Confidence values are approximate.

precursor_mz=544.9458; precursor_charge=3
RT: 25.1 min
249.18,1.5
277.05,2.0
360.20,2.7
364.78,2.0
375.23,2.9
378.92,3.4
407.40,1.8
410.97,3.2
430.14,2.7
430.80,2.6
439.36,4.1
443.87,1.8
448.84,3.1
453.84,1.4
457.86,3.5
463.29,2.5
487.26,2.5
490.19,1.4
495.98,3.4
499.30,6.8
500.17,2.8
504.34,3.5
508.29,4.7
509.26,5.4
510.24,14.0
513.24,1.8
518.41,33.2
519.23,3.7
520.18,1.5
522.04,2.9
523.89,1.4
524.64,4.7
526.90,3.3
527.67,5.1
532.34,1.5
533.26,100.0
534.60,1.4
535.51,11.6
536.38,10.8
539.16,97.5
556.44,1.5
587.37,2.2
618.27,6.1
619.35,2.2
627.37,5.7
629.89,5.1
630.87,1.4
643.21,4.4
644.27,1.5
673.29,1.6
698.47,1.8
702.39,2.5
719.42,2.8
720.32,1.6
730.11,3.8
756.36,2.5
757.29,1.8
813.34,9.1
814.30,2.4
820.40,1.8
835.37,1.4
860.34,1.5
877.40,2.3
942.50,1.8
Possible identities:
#1 ERDEILGTTNESLR (prob. 99%)
Chemical formula: C66H113N21O27
Intensity explained: 36%
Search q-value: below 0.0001
Measured neutral mass: 1631.816 Da
Residues whose order the peaks leave open: E1-I5, S12-R14
Assignments: y3+ 375.23, y4+ 504.34, y5+ 618.27, y6+ 719.42, y8+ 877.40, y8++ 439.36, b5+ 643.21, b6+ 756.36, b7+ 813.34, b8++ 457.86, b9++ 508.29, b11++ 629.89, prec-H2O+++ 539.16, y5+ iso1 619.35, b5+ iso1 644.27, y6+ iso1 720.32, b7+ iso1 814.30

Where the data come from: The sample material stems from Eubacterium limosum. Proteome of Eubacterium limosum grown on gamma-butyrobetaine to identify enzymes for its demethylation. Four biological replicate cultures were analyzed; comparison to lactate-grown cells comes from earlier datasets. Sample conditions: strain: ATCC 8486; genome: CP019962.1; material: cells; treatment: gamma-butyrobetaine as growth substrate; dose: 50 mM; medium: defined anaerobic low salt medium. Proteolysis: trypsin. Acquisition instrument: Orbitrap Fusion. Fragment tolerance: 0.5 m/z.